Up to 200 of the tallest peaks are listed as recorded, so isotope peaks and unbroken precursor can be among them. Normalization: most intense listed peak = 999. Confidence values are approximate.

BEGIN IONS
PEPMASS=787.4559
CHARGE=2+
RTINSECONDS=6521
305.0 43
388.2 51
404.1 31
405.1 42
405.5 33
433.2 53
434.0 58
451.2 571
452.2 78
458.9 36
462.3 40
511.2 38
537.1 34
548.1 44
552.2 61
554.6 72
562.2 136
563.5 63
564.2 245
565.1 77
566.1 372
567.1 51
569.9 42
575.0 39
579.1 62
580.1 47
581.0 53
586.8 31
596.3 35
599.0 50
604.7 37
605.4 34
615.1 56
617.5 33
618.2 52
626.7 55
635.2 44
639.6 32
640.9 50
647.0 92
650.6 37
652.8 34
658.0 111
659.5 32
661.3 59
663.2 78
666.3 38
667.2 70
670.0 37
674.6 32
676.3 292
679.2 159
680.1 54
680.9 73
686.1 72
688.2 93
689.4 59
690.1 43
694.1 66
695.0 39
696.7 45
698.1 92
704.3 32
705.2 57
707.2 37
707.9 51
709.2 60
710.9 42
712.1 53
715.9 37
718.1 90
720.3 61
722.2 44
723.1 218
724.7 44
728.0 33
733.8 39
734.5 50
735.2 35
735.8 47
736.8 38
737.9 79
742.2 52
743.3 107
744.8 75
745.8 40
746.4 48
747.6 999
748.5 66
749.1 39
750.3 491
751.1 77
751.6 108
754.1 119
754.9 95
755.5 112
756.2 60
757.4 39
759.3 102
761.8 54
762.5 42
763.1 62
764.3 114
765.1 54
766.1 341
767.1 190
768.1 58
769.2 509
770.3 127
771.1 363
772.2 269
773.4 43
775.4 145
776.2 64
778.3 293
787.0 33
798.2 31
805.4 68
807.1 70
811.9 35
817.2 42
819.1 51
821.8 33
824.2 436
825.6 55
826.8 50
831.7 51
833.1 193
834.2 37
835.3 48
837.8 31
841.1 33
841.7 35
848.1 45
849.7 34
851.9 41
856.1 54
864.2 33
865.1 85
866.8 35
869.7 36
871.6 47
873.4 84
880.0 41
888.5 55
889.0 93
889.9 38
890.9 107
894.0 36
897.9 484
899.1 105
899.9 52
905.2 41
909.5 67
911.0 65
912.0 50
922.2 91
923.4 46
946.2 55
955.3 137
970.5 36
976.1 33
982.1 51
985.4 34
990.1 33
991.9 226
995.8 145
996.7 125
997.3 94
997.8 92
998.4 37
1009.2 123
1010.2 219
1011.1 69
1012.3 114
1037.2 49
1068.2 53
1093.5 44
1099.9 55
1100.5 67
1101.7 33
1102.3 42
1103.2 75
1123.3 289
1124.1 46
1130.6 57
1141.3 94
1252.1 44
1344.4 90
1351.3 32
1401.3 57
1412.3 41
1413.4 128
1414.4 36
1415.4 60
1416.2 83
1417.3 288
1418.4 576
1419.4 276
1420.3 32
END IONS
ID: (tmtpro)-QEFDSVIK(tmtpro)
Estimated probability: 0.99
Modified residues: a TMTpro tag on the N-terminus and a TMTpro tag on K8 | Molecular formula: C59[13C]14H118N12[15N]4O21 | Precursor error: -2.3 ppm | Backbone bonds with an ion: 6 of 7 | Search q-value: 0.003 | Precursor neutral mass: 1572.897 Da | Peptide ends: one end was not made by the enzyme
Assigned peaks: 451.2 y1, 750.3 y4, 824.2 b4, 778.3 prec-H2O++, 1123.3 b7, 564.2 y2, 1010.2 b6, 562.2 b2, 1012.3 y6, 1141.3 y7, 865.1 y5, 452.2 y1 iso1, 565.1 y2 iso1, 751.1 y4 iso1, 1011.1 b6 iso1, 709.2 b3, 1124.1 b7 iso1, 405.1 a1

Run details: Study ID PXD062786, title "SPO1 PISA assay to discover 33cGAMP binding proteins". The specimen is from Bacillus phage SPO1. Conditions of this sample: material: phage-infected cell lysate; extract: soluble protein after heat treatment (PISA); multiplexed conditions: buffer control, 3′3′-cGAMP 200 µM, 3′3′-cGG 200 µM; heat gradient 48–58 °C. Digestion: trypsin. Tandem mass spectra were obtained on Orbitrap Eclipse by means of CID fragmentation. The fragment scans are low resolution (about ±0.5 m/z).